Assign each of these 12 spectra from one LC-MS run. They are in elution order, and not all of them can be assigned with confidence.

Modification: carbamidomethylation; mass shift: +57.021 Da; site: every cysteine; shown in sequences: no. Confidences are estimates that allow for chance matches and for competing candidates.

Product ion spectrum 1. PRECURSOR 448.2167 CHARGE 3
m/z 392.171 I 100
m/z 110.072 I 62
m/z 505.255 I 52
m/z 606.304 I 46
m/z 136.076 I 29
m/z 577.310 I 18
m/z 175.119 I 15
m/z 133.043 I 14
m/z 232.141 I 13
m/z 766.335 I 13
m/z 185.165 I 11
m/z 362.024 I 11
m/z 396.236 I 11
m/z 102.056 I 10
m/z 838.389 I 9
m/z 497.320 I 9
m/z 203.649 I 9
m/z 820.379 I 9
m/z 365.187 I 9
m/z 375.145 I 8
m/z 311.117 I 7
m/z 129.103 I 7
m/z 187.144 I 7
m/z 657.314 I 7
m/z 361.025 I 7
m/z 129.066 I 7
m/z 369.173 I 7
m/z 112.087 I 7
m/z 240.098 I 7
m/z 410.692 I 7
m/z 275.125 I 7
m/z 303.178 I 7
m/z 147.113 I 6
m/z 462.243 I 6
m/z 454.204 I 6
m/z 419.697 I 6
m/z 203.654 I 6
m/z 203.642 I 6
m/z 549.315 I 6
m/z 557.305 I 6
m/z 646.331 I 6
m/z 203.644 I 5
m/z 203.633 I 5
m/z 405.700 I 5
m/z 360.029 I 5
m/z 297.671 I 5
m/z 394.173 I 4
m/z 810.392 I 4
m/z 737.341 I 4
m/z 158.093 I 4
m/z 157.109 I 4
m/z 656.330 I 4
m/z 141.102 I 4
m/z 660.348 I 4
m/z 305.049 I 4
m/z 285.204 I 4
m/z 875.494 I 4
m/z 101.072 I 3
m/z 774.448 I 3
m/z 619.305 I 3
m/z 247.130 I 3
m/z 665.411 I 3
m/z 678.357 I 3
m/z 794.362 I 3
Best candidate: RKYECTICGR
Probability: 99%
Fragment ions:
  175.119 y1
  232.141 y2
  392.171 y3
  505.255 y4
  606.304 y5
  766.335 y6
  285.204 b2
  577.310 b4
  737.341 b5
  369.173 b5^2
  838.389 b6
  419.697 b6^2
  157.109 y1-18
  158.093 y1-17
  375.145 y3-17
  820.379 b6-18
  410.692 b6-18^2
  549.315 a4
  810.392 a6
  102.056 imm E
  112.087 imm R-17
  133.043 imm C(cam)
  136.076 imm Y

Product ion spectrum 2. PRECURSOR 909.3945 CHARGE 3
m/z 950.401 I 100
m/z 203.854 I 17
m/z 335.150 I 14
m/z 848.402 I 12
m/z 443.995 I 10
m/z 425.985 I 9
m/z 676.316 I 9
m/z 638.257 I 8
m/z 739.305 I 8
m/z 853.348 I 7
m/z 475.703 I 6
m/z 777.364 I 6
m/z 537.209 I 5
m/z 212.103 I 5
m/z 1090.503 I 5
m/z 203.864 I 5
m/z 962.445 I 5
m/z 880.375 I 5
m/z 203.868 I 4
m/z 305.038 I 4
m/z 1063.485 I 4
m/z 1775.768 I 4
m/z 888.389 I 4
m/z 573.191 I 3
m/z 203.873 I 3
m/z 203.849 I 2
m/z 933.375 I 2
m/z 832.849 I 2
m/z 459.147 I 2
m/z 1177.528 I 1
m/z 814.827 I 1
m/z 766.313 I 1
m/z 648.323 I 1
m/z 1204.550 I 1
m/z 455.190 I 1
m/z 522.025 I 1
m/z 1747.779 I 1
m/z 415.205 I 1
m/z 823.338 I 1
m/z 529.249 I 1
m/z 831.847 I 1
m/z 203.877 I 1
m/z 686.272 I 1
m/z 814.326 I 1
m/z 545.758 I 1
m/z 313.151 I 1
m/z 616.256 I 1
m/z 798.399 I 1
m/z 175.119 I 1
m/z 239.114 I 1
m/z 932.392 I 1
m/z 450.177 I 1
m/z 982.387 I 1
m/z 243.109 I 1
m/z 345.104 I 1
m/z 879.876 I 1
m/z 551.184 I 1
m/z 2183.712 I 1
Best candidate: SRGNNFTANQNNDDNIPNTTSDCR at M+1
Probability: 90%
Fragment ions:
  175.119 y1
  335.150 y2
  450.177 y3
  537.209 y4
  638.257 y5
  739.305 y6
  853.348 y7
  950.401 y8
  475.703 y8^2
  1063.485 y9
  1177.528 y10
  415.205 b4
  529.249 b5
  676.316 b6
  777.364 b7
  848.402 b8
  962.445 b9
  1090.503 b10
  545.758 b10^2
  1204.550 b11
  831.847 b15^2
  1775.768 b16
  888.389 b16^2
  932.392 y8-18
  933.375 y8-17
  766.313 b14-17^2
  823.338 b15-17^2
  879.876 b16-17^2
  648.323 a6
  1747.779 a16
  212.103 int PN
  243.109 int NQ
  313.151 int PNT
  345.104 int NDD
  459.147 int NNDD
  616.256 int PNTTSD
  880.375 b16-17^2 iso1

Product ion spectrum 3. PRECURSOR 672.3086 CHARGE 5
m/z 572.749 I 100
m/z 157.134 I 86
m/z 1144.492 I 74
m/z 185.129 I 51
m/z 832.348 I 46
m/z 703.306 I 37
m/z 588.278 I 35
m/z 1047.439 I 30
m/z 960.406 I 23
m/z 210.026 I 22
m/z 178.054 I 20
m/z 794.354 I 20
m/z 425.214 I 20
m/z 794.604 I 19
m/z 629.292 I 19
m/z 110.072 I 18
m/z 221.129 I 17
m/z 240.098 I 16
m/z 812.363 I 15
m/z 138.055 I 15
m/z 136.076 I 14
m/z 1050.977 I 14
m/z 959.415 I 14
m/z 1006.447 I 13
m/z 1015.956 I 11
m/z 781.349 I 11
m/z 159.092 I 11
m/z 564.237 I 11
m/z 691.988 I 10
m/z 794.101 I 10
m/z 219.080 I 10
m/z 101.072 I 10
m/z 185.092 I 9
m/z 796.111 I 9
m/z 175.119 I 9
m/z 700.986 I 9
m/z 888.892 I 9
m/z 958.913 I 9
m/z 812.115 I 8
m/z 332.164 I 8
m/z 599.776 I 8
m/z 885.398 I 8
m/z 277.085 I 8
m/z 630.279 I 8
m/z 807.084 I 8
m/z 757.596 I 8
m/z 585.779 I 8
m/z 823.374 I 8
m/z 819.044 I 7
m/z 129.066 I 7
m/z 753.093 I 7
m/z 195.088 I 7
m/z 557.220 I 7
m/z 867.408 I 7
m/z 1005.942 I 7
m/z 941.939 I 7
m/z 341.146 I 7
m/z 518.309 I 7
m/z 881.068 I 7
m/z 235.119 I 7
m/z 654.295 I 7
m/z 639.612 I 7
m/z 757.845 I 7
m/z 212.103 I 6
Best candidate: LAM[Oxidation]EQQWLHGHPHMHGGHLPSQEDYYSR
Probability: 98%
Fragment ions:
  175.119 y1
  425.214 y3
  588.278 y4
  703.306 y5
  832.348 y6
  960.406 y7
  1047.439 y8
  1144.492 y9
  572.749 y9^2
  629.292 y10^2
  823.374 y14^2
  888.892 y15^2
  1005.942 y17^2
  781.349 y20^3
  819.044 y21^3
  881.068 y22^3
  185.129 b2
  332.164 b3
  1050.977 b18^2
  700.986 b18^3
  564.237 y9-17^2
  885.398 b7-18
  157.134 a2
  185.092 int PS
  195.088 int HG
  219.080 int AM[Oxidation]
  235.119 int HP
  277.085 int M[Oxidation]E
  557.220 int PSQED
  101.072 imm Q
  110.072 imm H
  136.076 imm Y
  159.092 imm W
  1006.447 y17^2 iso1

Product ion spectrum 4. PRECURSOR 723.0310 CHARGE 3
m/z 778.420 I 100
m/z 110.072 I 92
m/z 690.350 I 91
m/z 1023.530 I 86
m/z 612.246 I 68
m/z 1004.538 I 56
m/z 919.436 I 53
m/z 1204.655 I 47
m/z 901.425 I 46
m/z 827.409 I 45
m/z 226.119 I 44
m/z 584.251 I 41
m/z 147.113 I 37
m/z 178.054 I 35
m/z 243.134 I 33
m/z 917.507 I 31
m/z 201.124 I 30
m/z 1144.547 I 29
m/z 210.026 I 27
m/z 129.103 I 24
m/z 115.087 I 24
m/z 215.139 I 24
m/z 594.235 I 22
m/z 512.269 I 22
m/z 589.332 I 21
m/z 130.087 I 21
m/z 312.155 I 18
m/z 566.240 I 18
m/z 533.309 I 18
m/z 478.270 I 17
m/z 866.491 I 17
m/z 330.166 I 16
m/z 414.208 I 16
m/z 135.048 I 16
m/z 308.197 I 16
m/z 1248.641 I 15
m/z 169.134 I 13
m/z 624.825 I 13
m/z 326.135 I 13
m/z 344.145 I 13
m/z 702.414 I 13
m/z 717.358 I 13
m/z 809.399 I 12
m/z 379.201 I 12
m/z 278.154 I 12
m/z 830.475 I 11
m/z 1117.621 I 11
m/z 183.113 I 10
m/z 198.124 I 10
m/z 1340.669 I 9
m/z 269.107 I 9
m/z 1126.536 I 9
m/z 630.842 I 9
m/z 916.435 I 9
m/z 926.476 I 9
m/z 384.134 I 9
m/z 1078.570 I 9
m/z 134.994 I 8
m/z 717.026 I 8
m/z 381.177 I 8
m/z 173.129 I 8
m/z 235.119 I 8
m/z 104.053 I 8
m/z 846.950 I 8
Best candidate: EVDMHPPLPQPVHPDVTMK
Probability: 99%
Fragment ions:
  147.113 y1
  278.154 y2
  379.201 y3
  478.270 y4
  690.350 y6
  827.409 y7
  414.208 y7^2
  926.476 y8
  1023.530 y9
  512.269 y9^2
  1248.641 y11
  624.825 y11^2
  778.420 y14^2
  846.950 y15^2
  344.145 b3
  612.246 b5
  919.436 b8
  1144.547 b10
  1340.669 b12
  129.103 y1-18
  130.087 y1-17
  809.399 y7-18
  326.135 b3-18
  594.235 b5-18
  901.425 b8-18
  1126.536 b10-18
  201.124 a2
  584.251 a5
  717.026 parent-18^3
  717.358 parent-17^3
  198.124 int PQ-28
  226.119 int PQ
  235.119 int HP
  269.107 int MH
  308.197 int PPL
  312.155 int PDV
  384.134 int DMH
  533.309 int PPLPQ
  104.053 imm M
  110.072 imm H

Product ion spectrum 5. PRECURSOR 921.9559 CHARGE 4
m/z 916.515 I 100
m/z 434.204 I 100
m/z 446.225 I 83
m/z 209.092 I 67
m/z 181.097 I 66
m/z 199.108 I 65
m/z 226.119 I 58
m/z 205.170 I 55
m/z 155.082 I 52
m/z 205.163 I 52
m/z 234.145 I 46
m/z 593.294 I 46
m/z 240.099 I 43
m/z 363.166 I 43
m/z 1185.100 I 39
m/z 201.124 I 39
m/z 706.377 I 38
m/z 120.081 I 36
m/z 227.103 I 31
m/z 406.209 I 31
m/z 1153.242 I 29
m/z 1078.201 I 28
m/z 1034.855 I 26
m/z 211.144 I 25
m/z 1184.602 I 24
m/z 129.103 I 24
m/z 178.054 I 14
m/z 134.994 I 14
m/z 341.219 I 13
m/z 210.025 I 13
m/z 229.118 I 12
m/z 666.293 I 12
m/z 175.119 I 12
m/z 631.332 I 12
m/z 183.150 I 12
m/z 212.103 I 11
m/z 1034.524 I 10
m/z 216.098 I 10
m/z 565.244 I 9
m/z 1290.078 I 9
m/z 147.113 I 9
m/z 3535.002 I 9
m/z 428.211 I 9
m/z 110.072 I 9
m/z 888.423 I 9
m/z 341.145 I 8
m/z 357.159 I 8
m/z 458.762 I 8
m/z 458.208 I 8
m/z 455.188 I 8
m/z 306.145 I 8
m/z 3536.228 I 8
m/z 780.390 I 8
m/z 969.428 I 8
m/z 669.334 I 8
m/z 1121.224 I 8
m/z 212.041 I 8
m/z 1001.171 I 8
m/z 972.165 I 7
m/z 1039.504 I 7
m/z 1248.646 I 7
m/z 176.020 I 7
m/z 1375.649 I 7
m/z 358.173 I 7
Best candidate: EPPGAMTSTTSQKPGSNQGRPDGSLGGTAPLIFPDSK at M+1
Probability: 80%
Not ruled out: something unlisted [20%]
Fragment ions:
  147.113 y1
  234.145 y2
  446.225 y4
  593.294 y5
  706.377 y6
  916.515 y8
  458.762 y8^2
  1184.602 y24^2
  1248.646 y25^2
  1034.524 y31^3
  1078.201 y32^3
  1153.242 y35^3
  227.103 b2
  129.103 y1-18
  428.211 y4-18
  209.092 b2-18
  306.145 b3-18
  363.166 b4-18
  434.204 b5-18
  565.244 b6-18
  666.293 b7-18
  1375.649 b29-18^2
  199.108 a2
  155.082 int PG
  183.150 int PL-28
  201.124 int SL
  211.144 int PL
  216.098 int SQ
  226.119 int PGA
  357.159 int PGAM
  458.208 int PGAMT
  120.081 imm F
  1034.855 y31^3 iso1
  1185.100 y24^2 iso1

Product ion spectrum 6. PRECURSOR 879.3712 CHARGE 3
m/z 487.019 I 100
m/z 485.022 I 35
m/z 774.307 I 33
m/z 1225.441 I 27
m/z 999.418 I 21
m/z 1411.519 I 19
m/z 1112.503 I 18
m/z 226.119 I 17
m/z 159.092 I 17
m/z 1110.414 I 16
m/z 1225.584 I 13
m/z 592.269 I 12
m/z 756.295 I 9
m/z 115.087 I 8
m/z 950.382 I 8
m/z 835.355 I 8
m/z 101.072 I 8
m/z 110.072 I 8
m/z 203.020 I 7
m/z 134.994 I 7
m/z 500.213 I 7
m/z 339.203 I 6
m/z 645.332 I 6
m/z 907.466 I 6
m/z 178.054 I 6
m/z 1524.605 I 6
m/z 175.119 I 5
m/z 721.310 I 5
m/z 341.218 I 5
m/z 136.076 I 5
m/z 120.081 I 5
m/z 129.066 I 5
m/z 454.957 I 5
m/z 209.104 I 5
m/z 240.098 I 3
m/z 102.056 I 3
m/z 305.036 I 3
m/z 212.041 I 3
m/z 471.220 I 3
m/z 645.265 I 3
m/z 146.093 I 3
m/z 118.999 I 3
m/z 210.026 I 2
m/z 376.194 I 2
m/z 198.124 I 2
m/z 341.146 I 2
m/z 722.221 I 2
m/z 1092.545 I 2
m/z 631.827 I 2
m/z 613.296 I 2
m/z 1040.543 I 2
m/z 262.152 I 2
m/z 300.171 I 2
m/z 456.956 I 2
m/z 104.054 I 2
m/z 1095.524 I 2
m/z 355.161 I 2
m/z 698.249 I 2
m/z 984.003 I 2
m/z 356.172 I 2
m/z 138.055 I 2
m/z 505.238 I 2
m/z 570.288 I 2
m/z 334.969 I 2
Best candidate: AHFDSSEPQLLWDCDNESENSR
Probability: 99%
Fragment ions:
  175.119 y1
  262.152 y2
  376.194 y3
  505.238 y4
  592.269 y5
  721.310 y6
  835.355 y7
  950.382 y8
  1110.414 y9
  1225.441 y10
  1411.519 y11
  1524.605 y12
  209.104 b2
  356.172 b3
  645.265 b6
  774.307 b7
  999.418 b9
  500.213 b9^2
  1112.503 b10
  1225.584 b11
  613.296 b11^2
  756.295 b7-18
  198.124 int PQ-28
  226.119 int PQ
  300.171 int LW
  339.203 int PQL
  355.161 int EPQ
  101.072 imm Q
  102.056 imm E
  110.072 imm H
  120.081 imm F
  159.092 imm W

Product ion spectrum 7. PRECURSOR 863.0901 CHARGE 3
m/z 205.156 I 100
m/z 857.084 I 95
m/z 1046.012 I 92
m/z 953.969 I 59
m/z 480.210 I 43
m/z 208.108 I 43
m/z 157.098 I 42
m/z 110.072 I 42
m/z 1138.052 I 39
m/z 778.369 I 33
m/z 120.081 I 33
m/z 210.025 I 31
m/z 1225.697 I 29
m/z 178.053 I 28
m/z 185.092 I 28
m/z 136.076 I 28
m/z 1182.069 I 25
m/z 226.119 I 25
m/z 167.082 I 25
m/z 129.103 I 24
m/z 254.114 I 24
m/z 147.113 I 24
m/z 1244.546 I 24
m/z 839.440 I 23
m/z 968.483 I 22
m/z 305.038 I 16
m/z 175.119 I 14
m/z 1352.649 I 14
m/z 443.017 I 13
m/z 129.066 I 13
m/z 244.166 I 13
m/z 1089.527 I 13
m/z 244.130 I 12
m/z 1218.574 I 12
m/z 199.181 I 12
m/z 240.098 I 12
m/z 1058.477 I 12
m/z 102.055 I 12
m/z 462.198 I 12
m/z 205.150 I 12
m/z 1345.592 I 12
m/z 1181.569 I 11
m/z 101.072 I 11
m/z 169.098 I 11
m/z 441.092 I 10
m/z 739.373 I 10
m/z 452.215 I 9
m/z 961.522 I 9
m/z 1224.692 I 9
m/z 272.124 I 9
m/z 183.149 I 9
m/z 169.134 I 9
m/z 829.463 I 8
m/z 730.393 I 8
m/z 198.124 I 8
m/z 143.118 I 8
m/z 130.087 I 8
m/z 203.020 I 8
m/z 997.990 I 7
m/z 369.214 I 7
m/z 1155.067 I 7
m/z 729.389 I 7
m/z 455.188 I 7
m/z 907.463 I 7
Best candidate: QPSPSPSPTERAPASEEEFQFLR
Probability: 90%
Fragment ions:
  175.119 y1
  839.440 y6
  968.483 y7
  1352.649 y11
  953.969 y16^2
  1046.012 y18^2
  1089.527 y19^2
  1138.052 y20^2
  1181.569 y21^2
  226.119 b2
  778.369 b8
  208.108 b2-18
  480.210 b5-17
  1218.574 b12-17
  101.072 a1
  198.124 a2
  857.084 parent-18^3
  157.098 int PS-28
  167.082 int PS-18
  169.098 int AP
  185.092 int PS
  254.114 int SPS-18
  272.124 int SPS
  102.055 imm E
  120.081 imm F
  1182.069 y21^2 iso1

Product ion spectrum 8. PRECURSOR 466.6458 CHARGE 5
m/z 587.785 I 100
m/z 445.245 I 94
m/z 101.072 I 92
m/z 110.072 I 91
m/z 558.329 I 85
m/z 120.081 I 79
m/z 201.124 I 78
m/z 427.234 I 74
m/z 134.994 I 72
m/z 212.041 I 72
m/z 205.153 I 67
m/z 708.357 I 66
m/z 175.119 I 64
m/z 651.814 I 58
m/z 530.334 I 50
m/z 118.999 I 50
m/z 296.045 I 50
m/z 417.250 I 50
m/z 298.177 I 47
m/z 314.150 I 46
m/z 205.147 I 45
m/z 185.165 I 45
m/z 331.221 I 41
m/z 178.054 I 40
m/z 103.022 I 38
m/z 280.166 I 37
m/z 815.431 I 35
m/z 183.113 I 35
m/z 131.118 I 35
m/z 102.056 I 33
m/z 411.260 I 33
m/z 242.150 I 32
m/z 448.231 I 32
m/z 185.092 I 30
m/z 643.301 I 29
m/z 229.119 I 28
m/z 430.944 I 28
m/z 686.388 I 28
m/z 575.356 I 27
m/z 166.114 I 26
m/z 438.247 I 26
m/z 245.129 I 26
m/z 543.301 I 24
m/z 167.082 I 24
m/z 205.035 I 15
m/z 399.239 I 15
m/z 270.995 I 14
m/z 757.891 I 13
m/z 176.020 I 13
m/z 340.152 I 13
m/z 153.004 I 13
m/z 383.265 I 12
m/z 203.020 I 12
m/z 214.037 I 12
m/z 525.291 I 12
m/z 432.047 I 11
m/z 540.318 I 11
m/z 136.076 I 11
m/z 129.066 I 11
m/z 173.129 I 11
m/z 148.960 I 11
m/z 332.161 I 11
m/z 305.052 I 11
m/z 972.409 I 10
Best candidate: FPSLLQEVLQGYHHHPDRR
Probability: 90%
Not ruled out: PFSLLQEVLQGYHHHPDRR [5%]
Fragment ions (best match):
  175.119 y1
  331.221 y2
  166.114 y2^2
  543.301 y4
  587.785 y9^2
  651.814 y10^2
  708.357 y11^2
  757.891 y12^2
  245.129 b2
  332.161 b3
  445.245 b4
  558.329 b5
  686.388 b6
  815.431 b7
  525.291 y4-18
  643.301 y10-17^2
  314.150 b3-18
  427.234 b4-18
  540.318 b5-18
  417.250 a4
  530.334 a5
  167.082 int PS-18
  173.129 int SL-28
  183.113 int SL-18
  185.092 int PS
  201.124 int SL
  229.119 int EV
  242.150 int LQ
  280.166 int PSL-18
  298.177 int PSL
  411.260 int PSLL
  101.072 imm Q
  102.056 imm E
  110.072 imm H
  120.081 imm F
  136.076 imm Y

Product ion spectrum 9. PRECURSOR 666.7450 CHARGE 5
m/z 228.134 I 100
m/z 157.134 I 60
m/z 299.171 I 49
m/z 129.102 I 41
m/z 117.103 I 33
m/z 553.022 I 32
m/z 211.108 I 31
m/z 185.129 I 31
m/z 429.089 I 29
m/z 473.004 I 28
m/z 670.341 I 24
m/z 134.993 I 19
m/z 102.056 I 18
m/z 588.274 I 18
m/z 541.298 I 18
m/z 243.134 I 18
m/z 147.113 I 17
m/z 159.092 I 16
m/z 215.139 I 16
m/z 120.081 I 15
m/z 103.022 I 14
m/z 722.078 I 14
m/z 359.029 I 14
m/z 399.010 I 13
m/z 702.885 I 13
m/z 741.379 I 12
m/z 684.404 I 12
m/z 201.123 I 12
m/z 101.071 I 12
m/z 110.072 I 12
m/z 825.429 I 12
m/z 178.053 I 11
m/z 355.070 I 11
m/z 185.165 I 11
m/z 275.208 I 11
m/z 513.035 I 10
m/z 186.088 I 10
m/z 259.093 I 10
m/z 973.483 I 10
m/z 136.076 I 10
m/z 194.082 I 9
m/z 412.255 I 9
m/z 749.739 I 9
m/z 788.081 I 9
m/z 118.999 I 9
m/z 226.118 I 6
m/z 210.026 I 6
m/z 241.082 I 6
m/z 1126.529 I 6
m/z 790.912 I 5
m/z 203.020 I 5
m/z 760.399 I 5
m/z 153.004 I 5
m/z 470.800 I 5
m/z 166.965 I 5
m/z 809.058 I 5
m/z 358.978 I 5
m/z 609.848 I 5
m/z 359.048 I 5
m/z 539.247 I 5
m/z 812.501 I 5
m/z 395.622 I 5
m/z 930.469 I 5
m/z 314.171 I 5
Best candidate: VQALEEANNDLENKIQDWYDKKGPAAIQK at M+1
Probability: 80%
Not ruled out: something unlisted [20%]
Fragment ions:
  147.113 y1
  684.404 y7
  812.501 y8
  470.800 y9^2
  609.848 y11^2
  702.885 y12^2
  760.399 y13^2
  825.429 y21^3
  228.134 b2
  299.171 b3
  412.255 b4
  541.298 b5
  670.341 b6
  741.379 b7
  129.102 y1-18
  211.108 b2-17
  226.118 int GPA
  314.171 int ALE
  101.071 imm Q
  102.056 imm E
  136.076 imm Y
  159.092 imm W

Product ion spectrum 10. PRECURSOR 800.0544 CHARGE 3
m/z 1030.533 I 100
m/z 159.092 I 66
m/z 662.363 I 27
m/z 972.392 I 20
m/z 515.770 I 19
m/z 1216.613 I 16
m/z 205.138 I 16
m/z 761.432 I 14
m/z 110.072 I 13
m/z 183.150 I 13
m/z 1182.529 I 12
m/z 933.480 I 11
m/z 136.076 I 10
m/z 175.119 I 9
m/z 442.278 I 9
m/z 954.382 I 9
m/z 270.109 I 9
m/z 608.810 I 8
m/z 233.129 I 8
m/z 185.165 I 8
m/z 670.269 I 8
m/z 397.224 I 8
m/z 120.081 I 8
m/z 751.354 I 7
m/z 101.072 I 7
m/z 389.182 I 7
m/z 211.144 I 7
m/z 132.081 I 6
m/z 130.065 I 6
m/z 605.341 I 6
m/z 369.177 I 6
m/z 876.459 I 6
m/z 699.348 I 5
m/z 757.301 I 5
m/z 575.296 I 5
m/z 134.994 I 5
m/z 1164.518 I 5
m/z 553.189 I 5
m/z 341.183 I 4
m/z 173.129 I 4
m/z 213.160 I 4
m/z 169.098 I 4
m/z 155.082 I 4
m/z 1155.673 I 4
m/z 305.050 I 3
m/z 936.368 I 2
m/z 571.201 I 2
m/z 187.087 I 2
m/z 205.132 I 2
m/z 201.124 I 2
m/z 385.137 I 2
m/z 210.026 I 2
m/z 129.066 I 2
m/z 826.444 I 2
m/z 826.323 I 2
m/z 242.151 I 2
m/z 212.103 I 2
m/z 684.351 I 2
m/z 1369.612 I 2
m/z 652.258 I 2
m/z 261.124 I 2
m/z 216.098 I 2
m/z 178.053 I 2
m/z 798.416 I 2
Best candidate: ADGPDDVSSQPLWPGDVGYGPLR
Probability: 99%
Fragment ions:
  175.119 y1
  442.278 y4
  605.341 y5
  662.363 y6
  761.432 y7
  876.459 y8
  933.480 y9
  1030.533 y10
  515.770 y10^2
  1216.613 y11
  608.810 y11^2
  571.201 b6
  670.269 b7
  757.301 b8
  972.392 b10
  1182.529 b12
  553.189 b6-18
  652.258 b7-18
  826.323 b9-18
  954.382 b10-18
  1164.518 b12-18
  216.098 a3
  155.082 int GP
  183.150 int PL-28
  211.144 int PL
  270.109 int DGP
  369.177 int PGDV
  385.137 int DGPD
  397.224 int PLW
  101.072 imm Q
  136.076 imm Y
  159.092 imm W

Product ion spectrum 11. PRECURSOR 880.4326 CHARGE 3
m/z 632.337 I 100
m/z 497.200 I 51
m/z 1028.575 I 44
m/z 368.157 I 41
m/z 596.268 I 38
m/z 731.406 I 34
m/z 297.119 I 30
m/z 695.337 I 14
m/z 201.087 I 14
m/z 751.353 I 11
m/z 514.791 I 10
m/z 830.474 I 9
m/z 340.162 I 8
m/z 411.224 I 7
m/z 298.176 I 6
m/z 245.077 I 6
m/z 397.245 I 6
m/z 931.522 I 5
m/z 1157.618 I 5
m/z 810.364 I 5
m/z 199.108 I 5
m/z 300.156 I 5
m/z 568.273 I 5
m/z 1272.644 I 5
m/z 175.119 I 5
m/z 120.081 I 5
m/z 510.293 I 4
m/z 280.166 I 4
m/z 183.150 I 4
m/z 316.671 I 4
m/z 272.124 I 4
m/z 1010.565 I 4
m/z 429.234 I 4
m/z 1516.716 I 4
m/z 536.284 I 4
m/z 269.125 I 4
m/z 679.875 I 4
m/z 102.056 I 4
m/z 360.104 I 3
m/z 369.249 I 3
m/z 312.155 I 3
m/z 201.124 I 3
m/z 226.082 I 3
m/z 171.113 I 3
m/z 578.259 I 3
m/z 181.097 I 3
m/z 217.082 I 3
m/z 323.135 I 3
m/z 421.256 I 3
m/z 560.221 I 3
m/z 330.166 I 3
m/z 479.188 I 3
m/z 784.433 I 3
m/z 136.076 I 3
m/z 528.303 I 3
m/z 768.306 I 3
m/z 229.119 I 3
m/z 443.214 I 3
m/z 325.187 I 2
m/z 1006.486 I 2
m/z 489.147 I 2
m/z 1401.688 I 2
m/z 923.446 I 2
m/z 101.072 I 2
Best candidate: [Gln->pyro-Glu]-QNAAEVVDLTVDEDEPTVVPTTSAR
Probability: 99%
Fragment ions:
  175.119 y1
  632.337 y6
  316.671 y6^2
  731.406 y7
  830.474 y8
  931.522 y9
  1028.575 y10
  514.791 y10^2
  1157.618 y11
  1272.644 y12
  1401.688 y13
  1516.716 y14
  226.082 b2
  297.119 b3
  368.157 b4
  497.200 b5
  596.268 b6
  695.337 b7
  810.364 b8
  923.446 b9
  1010.565 y10-18
  479.188 b5-18
  578.259 b6-18
  1006.486 b10-18
  269.125 a3
  340.162 a4
  568.273 a6
  171.113 int PT-28
  181.097 int PT-18
  199.108 int PT
  201.087 int AE
  201.124 int TV
  217.082 int DE-28
  229.119 int EV
  245.077 int DE
  272.124 int AAE
  280.166 int PTV-18
  298.176 int PTV
  300.156 int AEV
  312.155 int DLT-18
  330.166 int DLT
  360.104 int DED
  397.245 int PTVV
  429.234 int VDLT
  443.214 int EVVD
  489.147 int DEDE
  101.072 imm Q
  102.056 imm E

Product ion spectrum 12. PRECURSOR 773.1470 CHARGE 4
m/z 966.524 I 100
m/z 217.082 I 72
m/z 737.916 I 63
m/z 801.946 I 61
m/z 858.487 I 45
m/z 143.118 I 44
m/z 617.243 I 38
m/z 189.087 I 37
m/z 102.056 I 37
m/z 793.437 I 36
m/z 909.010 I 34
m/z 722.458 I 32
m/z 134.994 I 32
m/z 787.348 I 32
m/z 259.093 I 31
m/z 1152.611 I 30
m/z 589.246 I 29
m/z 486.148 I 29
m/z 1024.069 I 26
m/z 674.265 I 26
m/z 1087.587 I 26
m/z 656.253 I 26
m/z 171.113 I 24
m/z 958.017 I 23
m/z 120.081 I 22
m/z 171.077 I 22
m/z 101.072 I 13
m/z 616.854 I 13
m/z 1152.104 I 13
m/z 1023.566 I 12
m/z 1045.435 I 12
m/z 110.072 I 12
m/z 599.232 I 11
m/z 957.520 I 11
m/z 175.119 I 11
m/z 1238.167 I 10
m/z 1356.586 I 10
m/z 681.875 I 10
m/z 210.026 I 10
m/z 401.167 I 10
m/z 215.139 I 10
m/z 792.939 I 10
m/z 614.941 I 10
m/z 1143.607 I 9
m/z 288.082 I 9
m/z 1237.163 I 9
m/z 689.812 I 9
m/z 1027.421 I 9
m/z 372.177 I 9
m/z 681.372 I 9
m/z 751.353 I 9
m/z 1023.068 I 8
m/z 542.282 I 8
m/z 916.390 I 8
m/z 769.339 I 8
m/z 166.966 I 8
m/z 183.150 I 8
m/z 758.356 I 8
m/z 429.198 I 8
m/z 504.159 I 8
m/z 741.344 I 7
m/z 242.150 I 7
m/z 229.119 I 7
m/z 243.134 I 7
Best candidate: SEDDGIGIEELDTLQLELETLLSSASRR
Probability: 99%
Fragment ions:
  175.119 y1
  616.854 y11^2
  681.372 y12^2
  737.916 y13^2
  801.946 y14^2
  858.487 y15^2
  909.010 y16^2
  966.524 y17^2
  1023.068 y18^2
  1087.587 y19^2
  1152.104 y20^2
  1237.163 y22^2
  217.082 b2
  504.159 b5
  617.243 b6
  674.265 b7
  787.348 b8
  916.390 b9
  1045.435 b10
  792.939 y14-18^2
  793.437 y14-17^2
  957.520 y17-18^2
  958.017 y17-17^2
  1143.607 y20-17^2
  486.148 b5-18
  599.232 b6-18
  656.253 b7-18
  769.339 b8-18
  1027.421 b10-18
  1356.586 b13-18
  189.087 a2
  589.246 a6
  143.118 int GI-28
  171.113 int GI
  215.139 int TL
  229.119 int LD
  242.150 int LQ
  243.134 int IE
  259.093 int EE
  288.082 int DDG
  372.177 int IEE
  401.167 int DDGI
  429.198 int GIEE
  101.072 imm Q
  102.056 imm E
  681.875 y12^2 iso1
  1023.566 y18^2 iso1
  1024.069 y18^2 iso2
  1152.611 y20^2 iso1

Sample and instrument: Sample: Homo sapiens. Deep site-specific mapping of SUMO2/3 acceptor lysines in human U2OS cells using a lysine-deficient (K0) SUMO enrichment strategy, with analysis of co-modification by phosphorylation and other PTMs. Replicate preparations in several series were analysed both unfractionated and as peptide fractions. Conditions of this sample: strain: U2OS; material: cells; method: Q Exactive HF. Digestion enzyme: trypsin. The data were collected using HCD fragmentation.